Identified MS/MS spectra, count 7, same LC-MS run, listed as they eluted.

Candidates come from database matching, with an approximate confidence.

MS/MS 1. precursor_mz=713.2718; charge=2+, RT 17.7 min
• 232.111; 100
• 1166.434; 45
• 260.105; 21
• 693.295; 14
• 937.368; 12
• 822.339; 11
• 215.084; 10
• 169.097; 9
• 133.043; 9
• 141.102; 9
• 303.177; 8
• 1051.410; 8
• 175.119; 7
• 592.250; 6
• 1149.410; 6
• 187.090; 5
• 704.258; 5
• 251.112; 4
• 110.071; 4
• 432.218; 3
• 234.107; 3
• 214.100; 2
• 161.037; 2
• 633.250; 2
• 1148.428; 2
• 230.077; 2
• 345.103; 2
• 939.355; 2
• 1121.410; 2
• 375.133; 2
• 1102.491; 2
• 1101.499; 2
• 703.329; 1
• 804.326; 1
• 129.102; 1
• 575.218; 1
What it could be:
1. C[Carbamidomethyl]VN[Deamidated]NDETC[Carbamidomethyl]EQR - 99%
Species: Homo sapiens
Ions assigned:
• 232.111; 100 a2
• 1166.434; 45 y9
• 260.105; 21 b2
• 693.295; 14 y5
• 937.368; 12 y7
• 822.339; 11 y6
• 215.084; 10 none
• 169.097; 9 none
• 133.043; 9 a1
• 141.102; 9 none
• 303.177; 8 y2
• 1051.410; 8 y8
• 175.119; 7 y1
• 592.250; 6 y4
• 1149.410; 6 y9-NH3
• 187.090; 5 none
• 704.258; 5 parent-H2O 2+
• 251.112; 4 none
• 110.071; 4 none
• 432.218; 3 y3
• 234.107; 3 none
• 214.100; 2 none
• 161.037; 2 none
• 633.250; 2 y10 2+
• 1148.428; 2 y9-H2O
• 230.077; 2 int. N[Deamidated]N
• 345.103; 2 int. N[Deamidated]ND
• 939.355; 2 none
• 1121.410; 2 none
• 375.133; 2 b3
• 1102.491; 2 none
• 1101.499; 2 none
• 703.329; 1 none
• 804.326; 1 y6-H2O
• 129.102; 1 none
• 575.218; 1 y4-NH3

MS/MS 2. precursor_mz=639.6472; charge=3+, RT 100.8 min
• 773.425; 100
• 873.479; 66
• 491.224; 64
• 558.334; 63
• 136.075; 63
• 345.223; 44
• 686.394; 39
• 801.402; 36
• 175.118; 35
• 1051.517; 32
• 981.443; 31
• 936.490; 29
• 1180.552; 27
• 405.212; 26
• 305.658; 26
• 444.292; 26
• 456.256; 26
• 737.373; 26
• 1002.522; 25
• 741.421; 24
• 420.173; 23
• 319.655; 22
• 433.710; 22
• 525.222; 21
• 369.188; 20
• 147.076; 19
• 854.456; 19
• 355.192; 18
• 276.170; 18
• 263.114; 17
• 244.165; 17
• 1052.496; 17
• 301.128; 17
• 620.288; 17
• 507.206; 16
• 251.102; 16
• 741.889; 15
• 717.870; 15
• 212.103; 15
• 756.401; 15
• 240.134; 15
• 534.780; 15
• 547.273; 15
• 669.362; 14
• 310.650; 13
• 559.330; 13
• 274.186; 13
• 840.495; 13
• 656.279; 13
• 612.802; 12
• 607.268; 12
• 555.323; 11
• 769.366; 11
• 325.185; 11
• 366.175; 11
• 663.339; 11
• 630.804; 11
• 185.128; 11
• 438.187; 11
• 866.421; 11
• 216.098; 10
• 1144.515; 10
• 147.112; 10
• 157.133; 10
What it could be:
1. HYHSLVEDYSQNVAVR - 99%
Species: Homo sapiens
Ions assigned:
• 773.425; 100 y7
• 873.479; 66 none
• 491.224; 64 b8 2+
• 558.334; 63 y5
• 136.075; 63 imm. Y
• 345.223; 44 y3
• 686.394; 39 y6
• 801.402; 36 none
• 175.118; 35 y1
• 1051.517; 32 y9
• 981.443; 31 b8
• 936.490; 29 y8
• 1180.552; 27 y10
• 405.212; 26 none
• 305.658; 26 none
• 444.292; 26 y4
• 456.256; 26 none
• 737.373; 26 b6
• 1002.522; 25 none
• 741.421; 24 none
• 420.173; 23 b3-H2O
• 319.655; 22 b5 2+
• 433.710; 22 b7 2+
• 525.222; 21 b4
• 369.188; 20 b6 2+
• 147.076; 19 none
• 854.456; 19 none
• 355.192; 18 none
• 276.170; 18 none
• 263.114; 17 b4 2+
• 244.165; 17 none
• 1052.496; 17 none
• 301.128; 17 b2
• 620.288; 17 b5-H2O
• 507.206; 16 b4-H2O
• 251.102; 16 int. YS
• 741.889; 15 none
• 717.870; 15 none
• 212.103; 15 none
• 756.401; 15 y7-NH3
• 240.134; 15 none
• 534.780; 15 none
• 547.273; 15 none
• 669.362; 14 y6-NH3
• 310.650; 13 b5-H2O 2+
• 559.330; 13 none
• 274.186; 13 y2
• 840.495; 13 none
• 656.279; 13 none
• 612.802; 12 none
• 607.268; 12 b10-H2O 2+
• 555.323; 11 none
• 769.366; 11 none
• 325.185; 11 none
• 366.175; 11 none
• 663.339; 11 none
• 630.804; 11 none
• 185.128; 11 none
• 438.187; 11 b3
• 866.421; 11 b7
• 216.098; 10 int. SQ
• 1144.515; 10 b9
• 147.112; 10 none
• 157.133; 10 none

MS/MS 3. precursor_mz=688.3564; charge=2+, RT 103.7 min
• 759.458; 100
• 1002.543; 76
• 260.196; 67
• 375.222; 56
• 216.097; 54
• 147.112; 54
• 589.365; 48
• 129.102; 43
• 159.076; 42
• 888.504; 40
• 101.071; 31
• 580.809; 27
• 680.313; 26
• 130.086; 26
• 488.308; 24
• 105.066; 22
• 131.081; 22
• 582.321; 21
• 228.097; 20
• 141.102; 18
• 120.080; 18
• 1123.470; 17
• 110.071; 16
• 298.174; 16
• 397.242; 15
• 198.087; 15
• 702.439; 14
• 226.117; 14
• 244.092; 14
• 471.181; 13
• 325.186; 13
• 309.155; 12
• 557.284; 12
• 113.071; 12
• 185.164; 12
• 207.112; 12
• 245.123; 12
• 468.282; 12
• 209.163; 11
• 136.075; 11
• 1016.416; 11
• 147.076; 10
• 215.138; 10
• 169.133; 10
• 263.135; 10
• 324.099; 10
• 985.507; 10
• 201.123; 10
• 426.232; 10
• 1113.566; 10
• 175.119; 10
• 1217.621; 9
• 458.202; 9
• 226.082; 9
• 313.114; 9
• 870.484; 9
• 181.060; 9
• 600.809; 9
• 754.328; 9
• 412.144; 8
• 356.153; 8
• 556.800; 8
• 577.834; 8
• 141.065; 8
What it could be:
1. ASSQNEGLTIDLK - 99%
Species: Homo sapiens
Ions assigned:
• 759.458; 100 y7
• 1002.543; 76 y9
• 260.196; 67 y2
• 375.222; 56 y3
• 216.097; 54 int. SQ
• 147.112; 54 y1
• 589.365; 48 none
• 129.102; 43 y1-H2O
• 159.076; 42 b2
• 888.504; 40 y8
• 101.071; 31 imm. Q
• 580.809; 27 none
• 680.313; 26 none
• 130.086; 26 y1-NH3
• 488.308; 24 y4
• 105.066; 22 none
• 131.081; 22 a2
• 582.321; 21 none
• 228.097; 20 b3-H2O
• 141.102; 18 none
• 120.080; 18 none
• 1123.470; 17 none
• 110.071; 16 none
• 298.174; 16 none
• 397.242; 15 none
• 198.087; 15 int. SQ-H2O
• 702.439; 14 y6
• 226.117; 14 none
• 244.092; 14 int. NE
• 471.181; 13 b5-NH3
• 325.186; 13 none
• 309.155; 12 none
• 557.284; 12 none
• 113.071; 12 none
• 185.164; 12 none
• 207.112; 12 none
• 245.123; 12 none
• 468.282; 12 none
• 209.163; 11 none
• 136.075; 11 none
• 1016.416; 11 none
• 147.076; 10 none
• 215.138; 10 int. LT
• 169.133; 10 none
• 263.135; 10 none
• 324.099; 10 none
• 985.507; 10 none
• 201.123; 10 none
• 426.232; 10 none
• 1113.566; 10 y10-NH3
• 175.119; 10 none
• 1217.621; 9 none
• 458.202; 9 none
• 226.082; 9 int. NE-H2O
• 313.114; 9 none
• 870.484; 9 y8-H2O
• 181.060; 9 none
• 600.809; 9 y11-NH3 2+
• 754.328; 9 none
• 412.144; 8 none
• 356.153; 8 b4-H2O
• 556.800; 8 y10-H2O 2+
• 577.834; 8 none
• 141.065; 8 b2-H2O

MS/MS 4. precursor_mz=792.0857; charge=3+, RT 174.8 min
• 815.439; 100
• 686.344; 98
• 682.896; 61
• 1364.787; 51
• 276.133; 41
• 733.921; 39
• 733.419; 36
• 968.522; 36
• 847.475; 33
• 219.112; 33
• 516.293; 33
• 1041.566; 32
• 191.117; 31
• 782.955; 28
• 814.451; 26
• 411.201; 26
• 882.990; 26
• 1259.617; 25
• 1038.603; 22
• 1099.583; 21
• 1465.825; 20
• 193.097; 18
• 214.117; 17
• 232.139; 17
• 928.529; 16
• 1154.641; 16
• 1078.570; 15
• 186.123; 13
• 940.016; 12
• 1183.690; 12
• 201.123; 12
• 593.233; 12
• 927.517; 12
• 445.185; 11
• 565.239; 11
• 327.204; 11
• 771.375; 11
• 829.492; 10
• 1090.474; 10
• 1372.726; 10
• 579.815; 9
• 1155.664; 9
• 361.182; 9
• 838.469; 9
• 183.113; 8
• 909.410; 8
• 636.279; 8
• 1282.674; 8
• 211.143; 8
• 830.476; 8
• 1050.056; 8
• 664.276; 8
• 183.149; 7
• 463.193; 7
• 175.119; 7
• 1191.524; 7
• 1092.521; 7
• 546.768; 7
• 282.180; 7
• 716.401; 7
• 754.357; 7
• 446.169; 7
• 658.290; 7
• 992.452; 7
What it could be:
1. FAGYGNAEVTPLLNLKPVEEGR - 99%
Species: Homo sapiens
Ions assigned:
• 815.439; 100 none
• 686.344; 98 y6
• 682.896; 61 y12 2+
• 1364.787; 51 y12
• 276.133; 41 b3
• 733.921; 39 y13 2+ iso1
• 733.419; 36 y13 2+
• 968.522; 36 y18 2+
• 847.475; 33 y15 2+
• 219.112; 33 b2
• 516.293; 33 none
• 1041.566; 32 y9
• 191.117; 31 a2
• 782.955; 28 y14 2+
• 814.451; 26 none
• 411.201; 26 none
• 882.990; 26 y16 2+
• 1259.617; 25 none
• 1038.603; 22 none
• 1099.583; 21 none
• 1465.825; 20 y13
• 193.097; 18 none
• 214.117; 17 none
• 232.139; 17 y2
• 928.529; 16 none
• 1154.641; 16 y10
• 1078.570; 15 y20 2+
• 186.123; 13 none
• 940.016; 12 y17 2+
• 1183.690; 12 none
• 201.123; 12 int. VT
• 593.233; 12 b6-NH3
• 927.517; 12 y8
• 445.185; 11 none
• 565.239; 11 none
• 327.204; 11 none
• 771.375; 11 none
• 829.492; 10 none
• 1090.474; 10 b11-NH3
• 1372.726; 10 none
• 579.815; 9 none
• 1155.664; 9 none
• 361.182; 9 y3
• 838.469; 9 y15-H2O 2+
• 183.113; 8 int. VT-H2O
• 909.410; 8 b9
• 636.279; 8 none
• 1282.674; 8 none
• 211.143; 8 int. PL
• 830.476; 8 none
• 1050.056; 8 y19 2+
• 664.276; 8 b7-NH3
• 183.149; 7 int. PL-CO
• 463.193; 7 none
• 175.119; 7 y1
• 1191.524; 7 none
• 1092.521; 7 none
• 546.768; 7 none
• 282.180; 7 none
• 716.401; 7 none
• 754.357; 7 none
• 446.169; 7 none
• 658.290; 7 none
• 992.452; 7 b10-H2O

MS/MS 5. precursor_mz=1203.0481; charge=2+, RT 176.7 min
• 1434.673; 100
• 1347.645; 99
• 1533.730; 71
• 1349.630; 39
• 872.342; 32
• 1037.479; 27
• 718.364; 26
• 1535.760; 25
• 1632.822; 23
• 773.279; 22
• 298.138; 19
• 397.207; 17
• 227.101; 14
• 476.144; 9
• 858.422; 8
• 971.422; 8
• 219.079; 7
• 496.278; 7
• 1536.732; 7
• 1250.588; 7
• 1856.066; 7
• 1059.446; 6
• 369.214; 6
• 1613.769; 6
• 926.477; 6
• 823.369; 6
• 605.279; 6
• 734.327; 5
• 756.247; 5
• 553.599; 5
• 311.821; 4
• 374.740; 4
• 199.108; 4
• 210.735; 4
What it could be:
1. DMNDPEAVVSPGGVGFDINC[Carbamidomethyl]GVR - 90%
Species: Homo sapiens
Ions assigned:
• 1434.673; 100 y14
• 1347.645; 99 y13
• 1533.730; 71 y15
• 1349.630; 39 none
• 872.342; 32 b8
• 1037.479; 27 y9
• 718.364; 26 y6
• 1535.760; 25 none
• 1632.822; 23 y16
• 773.279; 22 b7
• 298.138; 19 int. PEA
• 397.207; 17 int. PEAV
• 227.101; 14 int. PE
• 476.144; 9 b4
• 858.422; 8 none
• 971.422; 8 b9
• 219.079; 7 a2
• 496.278; 7 int. PEAVV
• 1536.732; 7 none
• 1250.588; 7 y12
• 1856.066; 7 none
• 1059.446; 6 none
• 369.214; 6 none
• 1613.769; 6 none
• 926.477; 6 none
• 823.369; 6 none
• 605.279; 6 y5
• 734.327; 5 none
• 756.247; 5 b7-NH3
• 553.599; 5 none
• 311.821; 4 none
• 374.740; 4 none
• 199.108; 4 int. PE-CO
• 210.735; 4 none

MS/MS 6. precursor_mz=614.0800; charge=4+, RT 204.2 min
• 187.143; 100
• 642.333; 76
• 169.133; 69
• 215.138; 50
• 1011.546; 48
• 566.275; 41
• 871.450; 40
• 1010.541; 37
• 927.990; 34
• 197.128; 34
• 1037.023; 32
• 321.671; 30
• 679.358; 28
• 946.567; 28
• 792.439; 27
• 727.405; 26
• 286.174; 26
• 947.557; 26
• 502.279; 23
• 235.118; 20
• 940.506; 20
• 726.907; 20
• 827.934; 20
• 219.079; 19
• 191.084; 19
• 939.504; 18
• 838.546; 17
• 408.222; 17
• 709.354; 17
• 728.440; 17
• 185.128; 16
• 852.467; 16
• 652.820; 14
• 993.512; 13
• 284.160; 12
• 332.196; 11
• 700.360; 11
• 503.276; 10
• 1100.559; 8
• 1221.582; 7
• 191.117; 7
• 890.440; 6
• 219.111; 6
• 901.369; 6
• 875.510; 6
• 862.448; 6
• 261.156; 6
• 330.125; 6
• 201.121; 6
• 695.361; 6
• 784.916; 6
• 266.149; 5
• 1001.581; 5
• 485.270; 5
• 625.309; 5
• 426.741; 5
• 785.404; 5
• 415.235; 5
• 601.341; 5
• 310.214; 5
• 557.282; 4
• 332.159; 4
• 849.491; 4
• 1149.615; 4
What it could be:
1. LAPVSMLSSDFRPSLPLPHFNK - 99%
Species: Homo sapiens
Ions assigned:
• 187.143; 100 none
• 642.333; 76 y5
• 169.133; 69 none
• 215.138; 50 none
• 1011.546; 48 none
• 566.275; 41 none
• 871.450; 40 y15 2+
• 1010.541; 37 none
• 927.990; 34 y16 2+
• 197.128; 34 none
• 1037.023; 32 y18 2+
• 321.671; 30 y5 2+
• 679.358; 28 none
• 946.567; 28 none
• 792.439; 27 none
• 727.405; 26 y12 2+ iso1
• 286.174; 26 none
• 947.557; 26 none
• 502.279; 23 none
• 235.118; 20 none
• 940.506; 20 none
• 726.907; 20 y12 2+
• 827.934; 20 y14 2+
• 219.079; 19 none
• 191.084; 19 none
• 939.504; 18 none
• 838.546; 17 none
• 408.222; 17 y3
• 709.354; 17 none
• 728.440; 17 none
• 185.128; 16 b2
• 852.467; 16 y7
• 652.820; 14 none
• 993.512; 13 y17 2+
• 284.160; 12 int. PVS
• 332.196; 11 none
• 700.360; 11 none
• 503.276; 10 none
• 1100.559; 8 none
• 1221.582; 7 none
• 191.117; 7 none
• 890.440; 6 none
• 219.111; 6 none
• 901.369; 6 none
• 875.510; 6 none
• 862.448; 6 y15-H2O 2+
• 261.156; 6 y2
• 330.125; 6 none
• 201.121; 6 none
• 695.361; 6 none
• 784.916; 6 none
• 266.149; 5 int. PVS-H2O
• 1001.581; 5 none
• 485.270; 5 none
• 625.309; 5 y5-NH3
• 426.741; 5 y7 2+
• 785.404; 5 none
• 415.235; 5 none
• 601.341; 5 none
• 310.214; 5 none
• 557.282; 4 none
• 332.159; 4 none
• 849.491; 4 none
• 1149.615; 4 none

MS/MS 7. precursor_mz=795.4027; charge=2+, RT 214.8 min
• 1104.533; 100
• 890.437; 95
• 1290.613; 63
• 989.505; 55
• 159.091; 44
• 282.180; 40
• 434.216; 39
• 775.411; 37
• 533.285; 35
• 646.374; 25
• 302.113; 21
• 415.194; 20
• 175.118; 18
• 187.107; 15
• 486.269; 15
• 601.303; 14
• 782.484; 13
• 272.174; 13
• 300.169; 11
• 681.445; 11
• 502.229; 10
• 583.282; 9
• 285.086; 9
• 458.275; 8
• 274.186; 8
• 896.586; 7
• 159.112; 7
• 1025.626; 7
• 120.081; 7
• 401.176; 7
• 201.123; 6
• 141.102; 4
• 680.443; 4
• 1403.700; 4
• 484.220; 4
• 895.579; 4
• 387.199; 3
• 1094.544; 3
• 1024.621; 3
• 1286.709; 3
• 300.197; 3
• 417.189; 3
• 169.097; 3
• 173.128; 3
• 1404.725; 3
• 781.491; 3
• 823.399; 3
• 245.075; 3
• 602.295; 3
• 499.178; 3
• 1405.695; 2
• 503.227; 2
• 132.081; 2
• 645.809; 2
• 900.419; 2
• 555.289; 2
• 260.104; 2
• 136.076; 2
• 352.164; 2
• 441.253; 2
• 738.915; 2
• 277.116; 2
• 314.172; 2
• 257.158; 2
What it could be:
1. VSLWDVDELVC[Carbamidomethyl]VR - 99%
Species: Homo sapiens
Ions assigned:
• 1104.533; 100 y9
• 890.437; 95 y7
• 1290.613; 63 y10
• 989.505; 55 y8
• 159.091; 44 imm. W
• 282.180; 40 b3-H2O
• 434.216; 39 y3
• 775.411; 37 y6
• 533.285; 35 y4
• 646.374; 25 y5
• 302.113; 21 int. WD
• 415.194; 20 int. LWD
• 175.118; 18 y1
• 187.107; 15 b2
• 486.269; 15 b4
• 601.303; 14 none
• 782.484; 13 none
• 272.174; 13 int. LW-CO
• 300.169; 11 int. LW
• 681.445; 11 none
• 502.229; 10 int. SLWD
• 583.282; 9 b5-H2O
• 285.086; 9 none
• 458.275; 8 a4
• 274.186; 8 y2
• 896.586; 7 none
• 159.112; 7 a2
• 1025.626; 7 none
• 120.081; 7 none
• 401.176; 7 none
• 201.123; 6 int. SL
• 141.102; 4 none
• 680.443; 4 none
• 1403.700; 4 y11
• 484.220; 4 none
• 895.579; 4 none
• 387.199; 3 int. SLW
• 1094.544; 3 none
• 1024.621; 3 none
• 1286.709; 3 none
• 300.197; 3 none
• 417.189; 3 y3-NH3
• 169.097; 3 b2-H2O
• 173.128; 3 int. SL-CO
• 1404.725; 3 none
• 781.491; 3 none
• 823.399; 3 none
• 245.075; 3 int. DE
• 602.295; 3 none
• 499.178; 3 none
• 1405.695; 2 none
• 503.227; 2 none
• 132.081; 2 none
• 645.809; 2 y10 2+
• 900.419; 2 none
• 555.289; 2 none
• 260.104; 2 int. VC[Carbamidomethyl]
• 136.076; 2 none
• 352.164; 2 none
• 441.253; 2 none
• 738.915; 2 none
• 277.116; 2 none
• 314.172; 2 none
• 257.158; 2 y2-NH3

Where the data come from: Sample species: Homo sapiens. Sample details: strain: K562; treatment: none (nuclear proteome); extract: nuclear extract, FASP digest; method: label-free, UPS2 spike-in. Ions fragmented via HCD.